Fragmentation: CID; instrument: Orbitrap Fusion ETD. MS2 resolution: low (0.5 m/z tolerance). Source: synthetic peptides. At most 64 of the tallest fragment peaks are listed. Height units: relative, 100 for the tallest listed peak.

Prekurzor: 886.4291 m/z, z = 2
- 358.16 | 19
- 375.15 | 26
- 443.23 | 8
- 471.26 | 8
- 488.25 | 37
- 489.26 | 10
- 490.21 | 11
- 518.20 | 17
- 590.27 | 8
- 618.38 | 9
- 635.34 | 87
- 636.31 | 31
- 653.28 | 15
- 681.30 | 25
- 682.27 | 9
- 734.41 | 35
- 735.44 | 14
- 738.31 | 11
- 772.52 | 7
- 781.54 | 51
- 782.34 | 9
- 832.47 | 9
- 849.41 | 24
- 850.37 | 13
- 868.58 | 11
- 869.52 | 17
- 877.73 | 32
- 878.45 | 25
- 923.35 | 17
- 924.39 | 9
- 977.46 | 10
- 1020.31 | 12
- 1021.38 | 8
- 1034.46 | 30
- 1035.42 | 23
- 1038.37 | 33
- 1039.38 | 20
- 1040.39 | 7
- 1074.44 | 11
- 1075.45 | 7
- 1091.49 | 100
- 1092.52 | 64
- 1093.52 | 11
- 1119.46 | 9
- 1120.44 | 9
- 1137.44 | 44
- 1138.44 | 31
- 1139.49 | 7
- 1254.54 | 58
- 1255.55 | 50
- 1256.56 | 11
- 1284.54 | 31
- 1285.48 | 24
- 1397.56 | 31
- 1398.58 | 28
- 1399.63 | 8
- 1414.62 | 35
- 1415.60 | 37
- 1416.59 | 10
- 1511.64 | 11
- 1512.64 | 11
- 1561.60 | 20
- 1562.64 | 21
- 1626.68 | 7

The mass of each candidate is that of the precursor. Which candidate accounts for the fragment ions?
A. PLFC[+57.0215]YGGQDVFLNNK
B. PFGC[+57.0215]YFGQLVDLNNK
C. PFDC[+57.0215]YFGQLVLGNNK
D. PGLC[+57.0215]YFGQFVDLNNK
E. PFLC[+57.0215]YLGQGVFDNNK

PLFC[+57.0215]YGGQDVFLNNK, listed as A.

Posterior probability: 99%
Labelled peaks: y3 = 375.15, y4 = 488.25, y5 = 635.34, y6 = 734.41, y7 = 849.41, y8 = 977.46, y9 = 1034.46, y10 = 1091.49, y11 = 1254.54, y12 = 1414.62, y13 = 1561.60, y13^2 = 781.54, b3 = 358.16, b4 = 518.20, b5 = 681.30, b6 = 738.31, b8 = 923.35, b9 = 1038.37, b10 = 1137.44, b11 = 1284.54, b12 = 1397.56, b13 = 1511.64, y4-NH3 = 471.26, y5-NH3 = 618.38, y7-NH3 = 832.47, y10-NH3 = 1074.44, y13-H2O^2 = 772.52, b9-H2O = 1020.31, b10-H2O = 1119.46, a4 = 490.21, a5 = 653.28, prec-H2O^2 = 877.73, y5 isotope = 636.31, b5 isotope = 682.27, y6 isotope = 735.44, y7 isotope = 850.37, b8 isotope = 924.39, y9 isotope = 1035.42, b9 isotope = 1039.38, y10-NH3 isotope = 1075.45, y10 isotope = 1092.52, b10 isotope = 1138.44, y11 isotope = 1255.55, b11 isotope = 1285.48, b12 isotope = 1398.58, y12 isotope = 1415.60, b13 isotope = 1512.64, y13 isotope = 1562.64